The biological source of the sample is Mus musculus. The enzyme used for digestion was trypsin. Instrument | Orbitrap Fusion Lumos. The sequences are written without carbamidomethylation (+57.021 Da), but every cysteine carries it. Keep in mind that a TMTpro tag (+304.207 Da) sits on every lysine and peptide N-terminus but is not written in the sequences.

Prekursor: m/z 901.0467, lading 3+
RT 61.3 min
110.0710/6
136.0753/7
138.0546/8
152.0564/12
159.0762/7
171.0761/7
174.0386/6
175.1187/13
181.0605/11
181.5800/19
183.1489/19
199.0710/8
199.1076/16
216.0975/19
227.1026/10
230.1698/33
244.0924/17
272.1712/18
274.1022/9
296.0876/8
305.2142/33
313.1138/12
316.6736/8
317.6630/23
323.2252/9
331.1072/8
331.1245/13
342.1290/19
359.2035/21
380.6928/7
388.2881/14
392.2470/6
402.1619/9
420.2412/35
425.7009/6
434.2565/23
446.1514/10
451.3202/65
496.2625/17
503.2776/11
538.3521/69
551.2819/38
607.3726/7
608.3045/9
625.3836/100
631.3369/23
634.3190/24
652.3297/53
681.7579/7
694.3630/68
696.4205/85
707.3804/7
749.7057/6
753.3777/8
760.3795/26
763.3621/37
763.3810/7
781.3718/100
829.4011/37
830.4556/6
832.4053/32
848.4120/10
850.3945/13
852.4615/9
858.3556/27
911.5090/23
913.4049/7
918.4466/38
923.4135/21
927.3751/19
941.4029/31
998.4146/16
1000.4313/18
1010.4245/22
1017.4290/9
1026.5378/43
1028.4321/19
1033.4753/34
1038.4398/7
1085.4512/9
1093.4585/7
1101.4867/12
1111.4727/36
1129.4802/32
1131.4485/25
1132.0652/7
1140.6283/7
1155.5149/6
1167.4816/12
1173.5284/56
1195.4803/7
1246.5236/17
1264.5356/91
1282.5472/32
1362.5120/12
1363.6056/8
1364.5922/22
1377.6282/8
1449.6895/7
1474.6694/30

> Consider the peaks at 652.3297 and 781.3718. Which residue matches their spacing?
Observed 129.0421, residue mass 129.0426, matched to glutamate (E).

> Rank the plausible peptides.
1. DMTECSTPLPEDCS[+79.9663]PTHSPR (99%)

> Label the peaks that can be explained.
y1 175.1187
y2 272.1712
y3 359.2035
y4 496.2625
y6 694.3630
y11 1362.5120
y11++ 681.7579
b1 420.2412
b2 551.2819
b3 652.3297
b4 781.3718
b5 941.4029
b6 1028.4321
b7 1129.4802
y7-H3PO4 763.3810
y8-H3PO4 923.4135
y9-H3PO4 1038.4398
y10-H3PO4 1167.4816
y11-H3PO4 1264.5356
y12-H3PO4 1377.6282
y13-H3PO4 1474.6694
b3-H2O 634.3190
b4-H2O 763.3621
b6-H2O 1010.4245
b7-H2O 1111.4727
a1 392.2470
a4 753.3777
a5 913.4049
a7 1101.4867
int. PED 342.1290
H immonium 110.0710
cleaved tag 305.2142

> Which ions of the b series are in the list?
b1, b2, b3, b4, b5, b6 and b7.

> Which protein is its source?
A-kinase anchor protein 13 (Akap13, E9Q394), residues 2348 to 2367.

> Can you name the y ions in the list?
y1, y2, y3, y4, y6 and y11.